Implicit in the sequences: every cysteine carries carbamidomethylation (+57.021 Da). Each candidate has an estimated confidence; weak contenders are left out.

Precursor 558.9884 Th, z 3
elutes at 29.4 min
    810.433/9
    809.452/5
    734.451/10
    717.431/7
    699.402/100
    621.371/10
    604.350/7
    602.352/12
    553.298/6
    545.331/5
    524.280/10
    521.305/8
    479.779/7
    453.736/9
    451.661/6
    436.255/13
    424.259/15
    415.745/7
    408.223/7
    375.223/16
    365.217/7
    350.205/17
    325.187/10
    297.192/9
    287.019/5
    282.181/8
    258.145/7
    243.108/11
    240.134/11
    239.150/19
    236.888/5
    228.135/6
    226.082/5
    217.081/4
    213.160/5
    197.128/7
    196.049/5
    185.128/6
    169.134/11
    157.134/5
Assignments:
| m/z | ion |
|---|---|
| 157.134 | internal AL-CO |
| 169.134 | internal PV-CO |
| 185.128 | internal AL |
| 197.128 | internal PV |
| 213.160 | internal IV |
| 228.135 | internal LN |
| 239.150 | b2-H2O |
| 240.134 | b2-NH3 |
| 243.108 | internal NQ |
| 258.145 | y2-H2O |
| 282.181 | internal PAL |
| 325.187 | internal PGGI |
| 350.205 | y7 2+ |
| 365.217 | internal PVPA |
| 375.223 | y3 |
| 415.745 | b8-H2O 2+ |
| 436.255 | b4-NH3 |
| 479.779 | b9-H2O 2+ |
| 524.280 | internal PALNQ |
| 545.331 | y5 |
| 553.298 | internal PGGIVE |
| 602.352 | y6 |
| 604.350 | b6-NH3 |
| 621.371 | b6 |
| 699.402 | y7 |
| 717.431 | b7-NH3 |
| 734.451 | b7 |
| 809.452 | y8-H2O |
| 810.433 | y8-NH3 |
First choice: QKPVPALNQPGGIVEK (0.90)
Mass error: -1.8 ppm
Specificity: one end was not made by the enzyme

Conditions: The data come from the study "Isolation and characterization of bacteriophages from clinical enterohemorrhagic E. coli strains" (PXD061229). Recorded for this sample: organism: Escherichia phage; strain: phi419; material: CsCl-purified phage particles; shiga toxin gene: stx2a present. For digestion, trypsin was used. Spectra were acquired by HCD fragmentation; the instrument was Orbitrap Fusion Lumos.